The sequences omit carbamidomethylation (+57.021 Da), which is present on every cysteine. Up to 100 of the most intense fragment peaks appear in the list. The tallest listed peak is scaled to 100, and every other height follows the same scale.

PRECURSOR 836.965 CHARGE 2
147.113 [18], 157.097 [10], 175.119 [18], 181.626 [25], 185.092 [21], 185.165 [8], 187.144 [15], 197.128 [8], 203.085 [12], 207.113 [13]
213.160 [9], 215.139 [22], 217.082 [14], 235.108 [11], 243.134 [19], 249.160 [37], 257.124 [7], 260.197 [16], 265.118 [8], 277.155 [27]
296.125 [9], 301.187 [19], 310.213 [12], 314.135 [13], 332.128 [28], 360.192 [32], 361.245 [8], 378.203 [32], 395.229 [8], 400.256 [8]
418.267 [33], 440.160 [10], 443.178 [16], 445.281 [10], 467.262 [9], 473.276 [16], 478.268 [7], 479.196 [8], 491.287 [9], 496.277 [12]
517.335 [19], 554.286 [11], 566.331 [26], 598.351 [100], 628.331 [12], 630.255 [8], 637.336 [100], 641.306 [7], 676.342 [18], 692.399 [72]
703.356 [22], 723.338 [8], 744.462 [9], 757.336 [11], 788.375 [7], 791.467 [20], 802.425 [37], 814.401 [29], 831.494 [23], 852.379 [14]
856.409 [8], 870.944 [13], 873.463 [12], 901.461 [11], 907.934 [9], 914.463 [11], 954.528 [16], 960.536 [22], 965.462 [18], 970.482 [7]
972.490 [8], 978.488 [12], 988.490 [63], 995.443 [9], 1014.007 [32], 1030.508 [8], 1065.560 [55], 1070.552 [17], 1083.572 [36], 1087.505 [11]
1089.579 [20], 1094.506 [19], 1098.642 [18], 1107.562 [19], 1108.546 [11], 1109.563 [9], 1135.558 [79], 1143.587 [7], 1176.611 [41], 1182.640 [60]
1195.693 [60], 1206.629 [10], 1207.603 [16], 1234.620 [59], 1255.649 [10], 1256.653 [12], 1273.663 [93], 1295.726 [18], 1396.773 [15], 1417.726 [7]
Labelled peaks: 147.11 is y1, 249.16 is a2, 277.16 is b2, 360.19 is b3-H2O, 378.20 is b3, 395.23 is y3, 473.28 is b4-H2O, 478.27 is y4-H2O, 491.29 is b4, 496.28 is y4, 692.40 is y6, 791.47 is y7, 954.53 is y8, 1065.56 is y9-H2O, 1083.57 is y9, 1182.64 is y10, 1295.73 is y11, 1396.77 is y12
Proposed peptide: LYTLVT[Formyl]YVPVTTFK
Match probability: 90%
Modifications: formylation on T6 | Chemical formula: C82H125N15O22 | Share of listed intensity explained: 23%

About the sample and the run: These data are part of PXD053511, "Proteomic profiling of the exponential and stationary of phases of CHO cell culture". The sample under study is from Cricetulus griseus. The sample: strain: CHO-K1GS (non-antibody producing); material: cell pellet; medium: CD FortiCHO with 4 mM L-glutamine; treatment: cycloheximide before harvest; dose: 100 µg/ml for 5 min; time: 96 h (exponential phase). The proteins underwent trypsin digestion. Instrument used: Orbitrap Eclipse. Fragmentation used: HCD.